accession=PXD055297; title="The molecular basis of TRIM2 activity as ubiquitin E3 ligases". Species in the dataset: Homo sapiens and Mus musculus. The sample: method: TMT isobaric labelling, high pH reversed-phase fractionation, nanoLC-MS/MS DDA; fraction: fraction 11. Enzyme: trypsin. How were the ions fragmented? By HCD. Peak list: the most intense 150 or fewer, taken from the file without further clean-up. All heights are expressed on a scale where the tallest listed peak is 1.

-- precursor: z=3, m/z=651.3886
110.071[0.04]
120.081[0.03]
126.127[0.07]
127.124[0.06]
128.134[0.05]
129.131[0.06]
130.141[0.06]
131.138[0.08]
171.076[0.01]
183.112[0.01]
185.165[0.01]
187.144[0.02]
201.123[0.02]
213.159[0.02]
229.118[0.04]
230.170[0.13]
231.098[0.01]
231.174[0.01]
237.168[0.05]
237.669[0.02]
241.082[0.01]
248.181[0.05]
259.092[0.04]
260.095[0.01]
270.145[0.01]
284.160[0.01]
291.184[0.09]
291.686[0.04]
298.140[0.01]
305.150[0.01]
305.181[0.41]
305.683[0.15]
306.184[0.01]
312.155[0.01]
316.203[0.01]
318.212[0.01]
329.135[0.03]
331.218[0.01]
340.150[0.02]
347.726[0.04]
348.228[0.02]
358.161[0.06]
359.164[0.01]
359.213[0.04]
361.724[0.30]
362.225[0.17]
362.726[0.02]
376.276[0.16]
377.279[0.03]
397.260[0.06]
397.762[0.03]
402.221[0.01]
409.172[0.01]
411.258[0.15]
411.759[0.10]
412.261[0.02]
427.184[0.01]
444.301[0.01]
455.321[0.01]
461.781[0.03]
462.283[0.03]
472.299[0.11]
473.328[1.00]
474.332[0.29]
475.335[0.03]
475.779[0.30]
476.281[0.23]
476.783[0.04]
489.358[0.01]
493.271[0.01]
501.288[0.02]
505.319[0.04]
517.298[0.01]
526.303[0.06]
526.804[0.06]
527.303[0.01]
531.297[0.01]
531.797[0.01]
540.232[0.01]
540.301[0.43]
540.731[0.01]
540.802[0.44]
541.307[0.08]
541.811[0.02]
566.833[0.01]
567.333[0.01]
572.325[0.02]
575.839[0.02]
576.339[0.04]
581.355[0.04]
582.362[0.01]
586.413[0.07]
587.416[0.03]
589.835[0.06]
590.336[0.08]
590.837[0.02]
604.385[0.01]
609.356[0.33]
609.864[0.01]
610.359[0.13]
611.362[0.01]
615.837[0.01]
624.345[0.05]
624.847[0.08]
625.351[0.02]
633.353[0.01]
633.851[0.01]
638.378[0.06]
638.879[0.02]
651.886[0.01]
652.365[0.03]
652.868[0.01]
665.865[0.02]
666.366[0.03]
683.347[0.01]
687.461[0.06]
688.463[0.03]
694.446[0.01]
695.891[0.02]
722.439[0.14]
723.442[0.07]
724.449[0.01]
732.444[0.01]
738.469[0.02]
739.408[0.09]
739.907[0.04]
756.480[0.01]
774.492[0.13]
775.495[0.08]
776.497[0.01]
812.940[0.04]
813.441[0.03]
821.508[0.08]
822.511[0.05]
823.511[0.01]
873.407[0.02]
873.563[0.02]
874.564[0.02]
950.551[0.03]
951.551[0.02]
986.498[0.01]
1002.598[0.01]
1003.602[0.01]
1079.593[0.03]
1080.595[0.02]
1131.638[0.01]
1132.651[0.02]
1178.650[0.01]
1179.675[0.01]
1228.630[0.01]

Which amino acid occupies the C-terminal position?
Lysine, K.

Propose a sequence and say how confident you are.
[TMT6plex]-ELHLVEEVSTLPK[TMT6plex]
How sure: confident, 99%

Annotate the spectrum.
110.07,Imm-H
126.13,reporter
127.12,reporter
128.13,reporter
129.13,reporter
130.14,reporter
131.14,reporter
185.17,internal LV-CO
201.12,internal VE-CO
213.16,internal LV
229.12,internal VE
230.17,whole tag
231.10,internal EE-CO
231.17,whole tag 13C
237.17,y2^2
237.67,y2^2 13C
241.08,internal EE-H2O
259.09,internal EE
260.10,internal EE 13C
305.18,b3^2
305.68,b3^2 13C
306.18,b3^2 13C2
331.22,a1
340.15,internal VEE-H2O
358.16,internal VEE
359.16,internal VEE 13C
359.21,b1
361.72,b4^2
362.23,b4^2 13C
362.73,b4^2 13C2
376.28,y1
377.28,y1 13C
411.26,b5^2
411.76,b5^2 13C
412.26,b5^2 13C2
444.30,a2
455.32,y2-H2O
472.30,b2
473.33,y2
474.33,y2 13C
475.34,y2 13C2
475.78,b6^2
476.28,b6^2 13C
476.78,b6^2 13C2
531.30,b7-H2O^2
531.80,b7-H2O^2 13C
540.30,b7^2
540.80,b7^2 13C
541.31,b7^2 13C2
541.81,b7^2 13C3
581.36,a3
582.36,a3 13C
586.41,y3
587.42,y3 13C
589.84,b8^2
590.34,b8^2 13C
590.84,b8^2 13C2
609.36,b3
610.36,b3 13C
611.36,b3 13C2
624.35,b9-H2O^2
633.35,b9^2
633.85,b9^2 13C
687.46,y4
688.46,y4 13C
694.45,a4
722.44,b4
723.44,b4 13C
724.45,b4 13C2
756.48,y5-H2O
774.49,y5
775.50,y5 13C
776.50,y5 13C2
821.51,b5
822.51,b5 13C
823.51,b5 13C2
873.56,y6
874.56,y6 13C
950.55,b6
951.55,b6 13C
1002.60,y7
1003.60,y7 13C
1079.59,b7
1080.60,b7 13C
1131.64,y8
1132.65,y8 13C

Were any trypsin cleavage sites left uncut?
No.

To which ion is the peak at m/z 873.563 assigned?
What appears at m/z 873.563 is y6, namely the last 6 residues (VSTLPK), charge 1+.